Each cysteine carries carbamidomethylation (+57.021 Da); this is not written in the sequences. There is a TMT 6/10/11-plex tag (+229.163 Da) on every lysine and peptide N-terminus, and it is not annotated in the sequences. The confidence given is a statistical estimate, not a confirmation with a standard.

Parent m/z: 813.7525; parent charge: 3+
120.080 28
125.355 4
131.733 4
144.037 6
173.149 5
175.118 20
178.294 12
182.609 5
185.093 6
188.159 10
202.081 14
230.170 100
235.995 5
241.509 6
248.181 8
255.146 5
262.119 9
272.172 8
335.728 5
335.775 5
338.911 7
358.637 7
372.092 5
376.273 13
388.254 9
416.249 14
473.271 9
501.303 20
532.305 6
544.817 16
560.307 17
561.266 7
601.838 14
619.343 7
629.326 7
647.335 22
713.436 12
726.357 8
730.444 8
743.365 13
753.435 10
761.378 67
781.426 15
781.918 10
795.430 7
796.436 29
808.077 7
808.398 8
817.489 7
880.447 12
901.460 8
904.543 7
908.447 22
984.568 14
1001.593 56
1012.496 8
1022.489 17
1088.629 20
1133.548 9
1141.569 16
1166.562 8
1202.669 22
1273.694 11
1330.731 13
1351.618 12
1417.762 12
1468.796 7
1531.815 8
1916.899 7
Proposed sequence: WGSSNFNSGANSPSSTKPR
Match confidence: 99%
Modifications: only the fixed ones
Chemical formula: C99[13C]8H165N29[15N]2O34
Precursor error: +0.5 ppm
Matched intensity: 70%
Backbone bonds with an ion: 15 of 18
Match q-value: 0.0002
Species: Mus musculus
Observed mass: 2438.236 Da
Order not fixed by the main ion series: S14-K17
Fragment assignments: 120.080 [F immonium], 175.118 [y1], 185.093 [internal-SP], 202.081 [internal-SN], 230.170 [tag ion], 255.146 [y2-NH3], 262.119 [internal-NF], 272.172 [y2], 388.254 [a1], 416.249 [b1], 473.271 [b2], 501.303 [y7^2], 532.305 [a3], 544.817 [y8^2], 560.307 [b3], 601.838 [y9^2], 619.343 [a4], 629.326 [b4-H2O], 647.335 [b4], 743.365 [b5-H2O], 761.378 [b5], 808.077 [prec-NH3^3], 880.447 [a6], 904.543 [y6], 908.447 [b6], 984.568 [y7-NH3], 1001.593 [y7], 1012.496 [y18^2], 1022.489 [b7], 1088.629 [y8], 1202.669 [y9], 1273.694 [y10], 1330.731 [y11], 1351.618 [b11], 1417.762 [y12], 1531.815 [y13]

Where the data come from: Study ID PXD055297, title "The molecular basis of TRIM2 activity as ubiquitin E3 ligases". The study covers Homo sapiens and Mus musculus. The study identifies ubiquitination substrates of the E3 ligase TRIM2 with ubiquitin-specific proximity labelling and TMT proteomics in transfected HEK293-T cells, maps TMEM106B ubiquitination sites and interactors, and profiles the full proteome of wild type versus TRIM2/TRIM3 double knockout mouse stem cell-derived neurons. enzyme=trypsin. Fragmentation type: HCD.